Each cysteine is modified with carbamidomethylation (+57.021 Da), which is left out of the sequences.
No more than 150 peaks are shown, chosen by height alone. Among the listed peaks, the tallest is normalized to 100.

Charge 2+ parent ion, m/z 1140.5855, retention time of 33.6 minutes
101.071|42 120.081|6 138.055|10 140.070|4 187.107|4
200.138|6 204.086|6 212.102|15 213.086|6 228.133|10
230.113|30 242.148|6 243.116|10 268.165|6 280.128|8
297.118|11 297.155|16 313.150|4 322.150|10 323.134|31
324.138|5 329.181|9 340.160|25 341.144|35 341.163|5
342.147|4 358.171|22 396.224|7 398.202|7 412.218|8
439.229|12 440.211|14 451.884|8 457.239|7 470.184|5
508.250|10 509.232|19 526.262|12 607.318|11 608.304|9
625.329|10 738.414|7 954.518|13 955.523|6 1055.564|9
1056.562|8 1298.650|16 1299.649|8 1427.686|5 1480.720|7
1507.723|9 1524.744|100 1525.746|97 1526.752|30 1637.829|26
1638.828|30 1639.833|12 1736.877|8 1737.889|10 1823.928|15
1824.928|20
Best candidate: QTQVSVLPEGGETPLFRQFF - almost certain
Molecular formula: C105H158N26O31
Theoretical neutral mass: 2279.1586 Da
Share of listed intensity explained: 75%
Backbone bonds with an ion: 9 of 19
Source protein: Gelsolin (GSN, Q28372)
Location: 323-342
Taxon: Equus caballus
Specificity: one end was not made by the enzyme
Stretches of unproven order: Q1-T2, S5-V6, G10-E12, P14-F20
Peak annotations:
ion	m/z
a1	101.071
immonium F	120.081
int VS	187.107
int QV-CO	200.138
b2-H2O	212.102
b2-NH3	213.086
int QV	228.133
b2	230.113
int TQV	329.181
b3-H2O	340.160
b3-NH3	341.144
b3-H2O 13C	341.163
b3-NH3 13C	342.147
b3	358.171
b4-H2O	439.229
b4-NH3	440.211
b4	457.239
int PEGGE	470.184
b5-H2O	526.262
b6-H2O	625.329
b7-H2O	738.414
y7	954.518
y7 13C	955.523
y8	1055.564
y8 13C	1056.562
y11	1298.650
y11 13C	1299.649
y12	1427.686
y13-NH3	1507.723
y13	1524.744
y13 13C	1525.746
y13 13C2	1526.752
y14	1637.829
y14 13C	1638.828
y14 13C2	1639.833
y16	1823.928
y16 13C	1824.928

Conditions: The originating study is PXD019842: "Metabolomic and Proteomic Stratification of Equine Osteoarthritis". Taxon: Equus caballus. Experimental condition: material: synovial fluid; extract: ProteoMiner depleted. The protease here was trypsin. Acquisition instrument: Q Exactive.